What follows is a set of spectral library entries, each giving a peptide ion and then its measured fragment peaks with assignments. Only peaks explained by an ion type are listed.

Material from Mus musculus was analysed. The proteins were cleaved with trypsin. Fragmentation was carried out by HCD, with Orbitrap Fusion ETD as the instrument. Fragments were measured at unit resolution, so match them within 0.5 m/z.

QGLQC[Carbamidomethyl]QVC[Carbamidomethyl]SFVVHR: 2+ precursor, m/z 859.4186
175.15  31 (y1)
299.22  20 (b3)
312.29  31 (y2)
394.24  21 (y3-NH3)
410.22  21 (b4-NH3)
411.27  29 (y3)
566.40  19 (y9(2+))
744.51  26 (y6)
850.77  100 (prec-H2O(2+))
904.52  41 (y7)
905.47  29 (y7 M+1)
1003.63  20 (y8)
1291.60  30 (y10)
1292.66  22 (y10 M+1)
Confidence: high, 99%